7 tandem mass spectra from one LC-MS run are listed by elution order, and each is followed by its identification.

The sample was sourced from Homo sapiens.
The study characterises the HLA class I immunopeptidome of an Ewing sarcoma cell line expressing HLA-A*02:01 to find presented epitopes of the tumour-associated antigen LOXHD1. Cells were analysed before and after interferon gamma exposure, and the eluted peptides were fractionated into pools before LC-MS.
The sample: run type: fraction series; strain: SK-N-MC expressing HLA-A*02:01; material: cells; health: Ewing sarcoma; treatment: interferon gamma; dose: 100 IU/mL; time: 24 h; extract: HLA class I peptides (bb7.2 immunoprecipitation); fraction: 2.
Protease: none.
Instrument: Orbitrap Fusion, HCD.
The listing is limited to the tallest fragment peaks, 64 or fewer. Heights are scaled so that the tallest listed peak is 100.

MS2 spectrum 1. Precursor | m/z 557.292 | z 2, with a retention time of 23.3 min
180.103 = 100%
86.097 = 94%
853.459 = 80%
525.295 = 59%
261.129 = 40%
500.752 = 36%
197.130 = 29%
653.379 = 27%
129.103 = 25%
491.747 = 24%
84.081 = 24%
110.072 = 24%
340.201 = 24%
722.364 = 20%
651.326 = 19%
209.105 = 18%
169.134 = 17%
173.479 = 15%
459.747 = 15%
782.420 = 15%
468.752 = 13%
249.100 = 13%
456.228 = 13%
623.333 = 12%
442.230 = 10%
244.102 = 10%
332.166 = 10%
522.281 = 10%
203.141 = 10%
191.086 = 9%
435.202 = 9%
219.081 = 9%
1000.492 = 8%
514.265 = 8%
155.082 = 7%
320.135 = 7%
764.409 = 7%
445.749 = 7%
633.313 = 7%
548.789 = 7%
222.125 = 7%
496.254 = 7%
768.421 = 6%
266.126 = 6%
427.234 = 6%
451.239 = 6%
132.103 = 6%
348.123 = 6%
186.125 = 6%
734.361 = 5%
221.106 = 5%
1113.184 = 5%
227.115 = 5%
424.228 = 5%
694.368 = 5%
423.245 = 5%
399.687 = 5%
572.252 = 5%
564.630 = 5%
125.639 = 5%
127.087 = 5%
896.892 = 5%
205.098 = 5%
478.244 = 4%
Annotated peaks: 84.081 (imm(K-NH3)); 86.097 (imm(L/I)); 110.072 (imm(H)); 132.103 (y1); 186.125 (GK internal); 191.086 (M(+15.99)A-CO internal); 197.130 (b2-CH4SO); 203.141 (y2); 209.105 (HA internal); 219.081 (M(+15.99)A internal); 261.129 (b2); 266.126 (QH internal); 332.166 (b3); 340.201 (y3); 348.123 (M(+15.99)AE internal); 427.234 (y8++); 456.228 (b8++); 468.752 (y9-CH4SO++); 491.747 (b9++); 500.752 (y9++); 525.295 (precursor-CH4SO++); 653.379 (y6); 764.409 (y7-H2O); 782.420 (y7); 853.459 (y8); 1000.492 (y9)
Peptide matches:
* IM(+15.99)AEGKQHAL, 0.99
Modified residues: oxidation on M2; Theoretical neutral mass: 1112.5648 Da; Matched intensity: 59%; Neutral mass: 1112.569 Da

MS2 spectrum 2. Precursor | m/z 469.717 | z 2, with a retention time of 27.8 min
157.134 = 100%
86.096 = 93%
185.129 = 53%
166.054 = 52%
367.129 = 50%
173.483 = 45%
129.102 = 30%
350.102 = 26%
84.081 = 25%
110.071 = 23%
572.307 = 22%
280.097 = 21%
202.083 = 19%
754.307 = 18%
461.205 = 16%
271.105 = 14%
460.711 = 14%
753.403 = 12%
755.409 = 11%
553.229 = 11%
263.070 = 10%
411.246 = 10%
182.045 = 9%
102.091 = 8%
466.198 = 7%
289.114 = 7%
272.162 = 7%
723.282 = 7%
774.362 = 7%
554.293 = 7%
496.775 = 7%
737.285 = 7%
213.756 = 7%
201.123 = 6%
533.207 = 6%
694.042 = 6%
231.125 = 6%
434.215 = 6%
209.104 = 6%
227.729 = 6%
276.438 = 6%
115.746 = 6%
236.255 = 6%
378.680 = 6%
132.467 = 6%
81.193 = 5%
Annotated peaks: 86.096 (imm(L/I)); 157.134 (a2); 166.054 (y1); 185.129 (b2); 201.123 (LS internal); 202.083 (SN internal); 263.070 (y2-NH3); 271.105 (SNS-H2O internal); 272.162 (b3); 280.097 (y2); 289.114 (SNS internal); 350.102 (y3-NH3); 367.129 (y3); 460.711 (precursor-H2O++); 461.205 (precursor-NH3++); 466.198 (y4); 553.229 (y5); 554.293 (b6-H2O); 572.307 (b6); 737.285 (y7-NH3); 754.307 (y7)
Peptide matches:
* ALSNSVSNM(+15.99), 0.99
Modified residues: oxidation on M9; Theoretical neutral mass: 937.4175 Da; Matched intensity: 67%; Neutral mass: 937.419 Da

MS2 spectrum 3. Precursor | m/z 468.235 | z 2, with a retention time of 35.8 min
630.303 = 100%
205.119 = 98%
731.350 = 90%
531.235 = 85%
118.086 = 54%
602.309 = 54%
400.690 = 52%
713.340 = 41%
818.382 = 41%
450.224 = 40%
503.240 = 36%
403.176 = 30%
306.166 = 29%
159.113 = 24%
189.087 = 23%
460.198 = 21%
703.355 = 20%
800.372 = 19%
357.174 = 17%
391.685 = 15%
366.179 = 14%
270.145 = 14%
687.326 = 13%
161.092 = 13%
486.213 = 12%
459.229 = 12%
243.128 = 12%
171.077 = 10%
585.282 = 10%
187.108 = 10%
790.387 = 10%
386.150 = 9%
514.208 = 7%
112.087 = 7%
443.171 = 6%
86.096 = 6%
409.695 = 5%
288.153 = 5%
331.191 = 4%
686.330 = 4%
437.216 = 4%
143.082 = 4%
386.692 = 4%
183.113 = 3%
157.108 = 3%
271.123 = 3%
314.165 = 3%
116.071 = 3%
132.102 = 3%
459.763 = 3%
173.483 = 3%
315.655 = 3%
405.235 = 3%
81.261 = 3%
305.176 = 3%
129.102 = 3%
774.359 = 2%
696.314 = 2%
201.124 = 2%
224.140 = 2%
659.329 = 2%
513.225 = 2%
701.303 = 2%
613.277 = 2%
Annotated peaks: 112.087 (imm(R-NH3)); 118.086 (y1); 161.092 (TS-CO internal); 171.077 (TS-H2O internal); 183.113 (VT-H2O internal); 187.108 (y2-H2O); 189.087 (TS internal); 201.124 (VT internal); 205.119 (y2); 271.123 (b2-NH3); 288.153 (b2); 306.166 (y3); 315.655 (b6++); 357.174 (b7-H2O++); 366.179 (b7++); 386.150 (b3-NH3); 400.690 (b8-H2O++); 403.176 (b3); 405.235 (y4); 409.695 (b8++); 443.171 (b4-NH3); 459.229 (precursor-H2O++); 460.198 (b4); 503.240 (a5); 513.225 (b5-H2O); 514.208 (b5-NH3); 531.235 (b5); 602.309 (a6); 613.277 (b6-NH3); 630.303 (b6); 703.355 (a7); 713.340 (b7-H2O); 731.350 (b7); 790.387 (a8); 800.372 (b8-H2O); 818.382 (b8)
Peptide matches:
* RMDGAVTSV, 0.99
Modified residues: none; Theoretical neutral mass: 934.4542 Da; Matched intensity: 82%; Neutral mass: 934.455 Da

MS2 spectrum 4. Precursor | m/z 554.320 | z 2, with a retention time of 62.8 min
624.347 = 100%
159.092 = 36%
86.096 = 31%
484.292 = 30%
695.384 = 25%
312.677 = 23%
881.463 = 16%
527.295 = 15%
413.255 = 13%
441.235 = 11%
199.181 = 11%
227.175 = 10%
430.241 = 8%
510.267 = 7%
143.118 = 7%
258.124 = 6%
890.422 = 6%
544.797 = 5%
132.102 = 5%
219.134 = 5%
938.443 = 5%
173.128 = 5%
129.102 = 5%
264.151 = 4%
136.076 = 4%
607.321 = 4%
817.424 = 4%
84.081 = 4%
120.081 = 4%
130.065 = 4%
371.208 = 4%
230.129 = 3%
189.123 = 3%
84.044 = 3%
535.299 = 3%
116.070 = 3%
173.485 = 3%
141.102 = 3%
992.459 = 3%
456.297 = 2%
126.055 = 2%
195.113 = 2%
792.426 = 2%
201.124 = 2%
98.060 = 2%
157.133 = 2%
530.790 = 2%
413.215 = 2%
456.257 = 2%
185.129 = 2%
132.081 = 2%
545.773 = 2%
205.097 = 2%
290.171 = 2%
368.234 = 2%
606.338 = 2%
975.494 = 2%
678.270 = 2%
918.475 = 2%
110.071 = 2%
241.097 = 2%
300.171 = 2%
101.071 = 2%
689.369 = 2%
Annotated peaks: 86.096 (imm(L/I)); 159.092 (imm(W)); 195.113 (PP internal); 199.181 (a2); 227.175 (b2); 230.129 (WA-CO internal); 258.124 (WA internal); 264.151 (y5++); 300.171 (LW internal); 312.677 (y6++); 371.208 (LWA internal); 413.215 (y4-NH3); 413.255 (b3); 430.241 (y4); 441.235 (y8++); 456.297 (a4); 484.292 (b4); 510.267 (y5-NH3); 527.295 (y5); 535.299 (PPPSR internal); 606.338 (y6-H2O); 607.321 (y6-NH3); 624.347 (y6); 695.384 (y7); 881.463 (y8)
Peptide matches:
* LLWAPPPSRA, 0.99
Modified residues: none; Theoretical neutral mass: 1106.6237 Da; Matched intensity: 75%; Neutral mass: 1106.625 Da

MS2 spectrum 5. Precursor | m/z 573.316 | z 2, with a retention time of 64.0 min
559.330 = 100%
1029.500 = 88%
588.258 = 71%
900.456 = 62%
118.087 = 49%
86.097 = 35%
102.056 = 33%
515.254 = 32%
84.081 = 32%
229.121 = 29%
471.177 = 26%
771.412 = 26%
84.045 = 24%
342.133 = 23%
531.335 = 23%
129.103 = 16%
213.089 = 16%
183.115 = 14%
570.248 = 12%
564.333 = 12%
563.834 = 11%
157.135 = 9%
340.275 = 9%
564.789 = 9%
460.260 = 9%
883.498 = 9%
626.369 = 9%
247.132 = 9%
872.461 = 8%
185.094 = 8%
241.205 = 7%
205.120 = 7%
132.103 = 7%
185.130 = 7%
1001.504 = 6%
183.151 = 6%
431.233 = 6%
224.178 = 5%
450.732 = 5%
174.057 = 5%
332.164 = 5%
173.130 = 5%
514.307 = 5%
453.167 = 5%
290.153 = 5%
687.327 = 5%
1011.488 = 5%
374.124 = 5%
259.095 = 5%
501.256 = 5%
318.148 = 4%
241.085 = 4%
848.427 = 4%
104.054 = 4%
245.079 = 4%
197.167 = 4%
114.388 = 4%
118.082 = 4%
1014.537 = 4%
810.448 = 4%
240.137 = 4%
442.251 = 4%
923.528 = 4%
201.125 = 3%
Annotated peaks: 84.045 (imm(E-H2O)); 84.081 (imm(K-NH3)); 86.097 (imm(L/I)); 102.056 (imm(E)); 104.054 (imm(M)); 132.103 (y1); 157.135 (a2); 185.130 (b2); 442.251 (b8++); 848.427 (y7); 883.498 (b8); 1014.537 (b9)
Peptide matches:
* ALLEAEKQML, 0.90
Modified residues: none; Theoretical neutral mass: 1144.6162 Da; Matched intensity: 18%; Neutral mass: 1144.617 Da

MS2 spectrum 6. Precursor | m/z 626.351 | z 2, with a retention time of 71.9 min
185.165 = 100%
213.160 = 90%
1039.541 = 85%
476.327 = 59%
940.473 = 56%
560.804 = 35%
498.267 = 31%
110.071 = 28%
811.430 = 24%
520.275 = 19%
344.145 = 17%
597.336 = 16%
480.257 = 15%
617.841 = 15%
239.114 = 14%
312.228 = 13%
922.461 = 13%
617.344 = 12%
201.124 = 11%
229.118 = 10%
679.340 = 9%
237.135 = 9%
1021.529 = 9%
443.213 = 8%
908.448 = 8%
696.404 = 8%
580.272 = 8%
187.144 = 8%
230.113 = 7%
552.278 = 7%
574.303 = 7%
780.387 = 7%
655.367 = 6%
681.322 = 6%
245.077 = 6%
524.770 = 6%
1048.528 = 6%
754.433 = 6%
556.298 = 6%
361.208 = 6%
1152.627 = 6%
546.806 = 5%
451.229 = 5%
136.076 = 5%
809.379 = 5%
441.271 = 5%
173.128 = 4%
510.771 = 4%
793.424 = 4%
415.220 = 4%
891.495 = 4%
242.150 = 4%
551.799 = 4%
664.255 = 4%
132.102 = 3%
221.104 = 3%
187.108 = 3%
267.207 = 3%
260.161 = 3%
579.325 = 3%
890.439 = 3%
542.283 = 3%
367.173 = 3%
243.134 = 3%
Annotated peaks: 110.071 (imm(H)); 132.102 (y1); 185.165 (a2); 201.124 (VE-CO internal); 213.160 (b2); 221.104 (HT-H2O internal); 229.118 (VE internal); 230.113 (TQ internal); 237.135 (VH internal); 239.114 (HT internal); 242.150 (y2-H2O); 243.134 (y2-NH3); 245.077 (ED internal); 260.161 (y2); 312.228 (b3); 344.145 (VED internal); 361.208 (y3); 367.173 (HTQ internal); 441.271 (b4); 443.213 (VEDV internal); 451.229 (DVVH internal); 480.257 (y4-H2O); 498.267 (y4); 520.275 (y9++); 551.799 (b10-H2O++); 556.298 (b5); 560.804 (b10++); 579.325 (y5-H2O); 597.336 (y5); 617.344 (precursor-H2O++); 617.841 (precursor-NH3++); 655.367 (b6); 696.404 (y6); 754.433 (b7); 793.424 (y7-H2O); 811.430 (y7); 891.495 (b8); 922.461 (y8-H2O); 940.473 (y8); 1021.529 (y9-H2O); 1039.541 (y9); 1152.627 (y10)
Peptide matches:
* VLVEDVVHTQL, 0.99
Modified residues: none; Theoretical neutral mass: 1250.6871 Da; Matched intensity: 80%; Neutral mass: 1250.687 Da

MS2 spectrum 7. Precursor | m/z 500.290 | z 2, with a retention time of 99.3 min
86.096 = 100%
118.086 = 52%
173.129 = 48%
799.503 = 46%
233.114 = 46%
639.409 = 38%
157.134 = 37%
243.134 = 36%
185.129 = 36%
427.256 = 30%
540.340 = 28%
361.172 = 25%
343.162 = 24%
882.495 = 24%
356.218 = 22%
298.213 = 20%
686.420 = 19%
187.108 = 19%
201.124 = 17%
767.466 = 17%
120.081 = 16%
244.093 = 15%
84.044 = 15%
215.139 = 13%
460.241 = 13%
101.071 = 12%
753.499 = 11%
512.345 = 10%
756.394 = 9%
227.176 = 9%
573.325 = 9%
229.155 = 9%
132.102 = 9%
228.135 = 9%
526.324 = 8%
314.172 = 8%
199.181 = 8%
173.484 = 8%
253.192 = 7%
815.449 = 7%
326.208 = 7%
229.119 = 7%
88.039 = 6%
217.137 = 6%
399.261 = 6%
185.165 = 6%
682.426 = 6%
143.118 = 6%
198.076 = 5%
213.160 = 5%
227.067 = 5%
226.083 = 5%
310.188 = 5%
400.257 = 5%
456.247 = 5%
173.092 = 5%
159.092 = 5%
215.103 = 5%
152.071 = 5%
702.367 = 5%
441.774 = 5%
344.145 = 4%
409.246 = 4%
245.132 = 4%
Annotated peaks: 84.044 (imm(E-H2O)); 86.096 (imm(L/I)); 88.039 (imm(D)); 101.071 (imm(Q)); 118.086 (y1); 157.134 (a2); 185.129 (b2); 185.165 (LV-CO internal); 199.181 (LL-CO internal); 213.160 (LV internal); 215.103 (y2-H2O); 215.139 (LE-CO internal); 227.176 (LL internal); 228.135 (VQ internal); 233.114 (y2); 243.134 (LE internal); 244.093 (QD internal); 298.213 (b3); 343.162 (y3-H2O); 344.145 (y3-NH3); 356.218 (LLE internal); 361.172 (y3); 399.261 (a4); 409.246 (b4-H2O); 427.256 (b4); 456.247 (LVQD internal); 460.241 (y4); 512.345 (a5); 540.340 (b5); 573.325 (y5); 639.409 (b6); 702.367 (y6); 767.466 (b7); 815.449 (y7); 882.495 (b8)
Peptide matches:
* ALLELVQDV, 0.99
Modified residues: none; Theoretical neutral mass: 998.5648 Da; Matched intensity: 69%; Neutral mass: 998.565 Da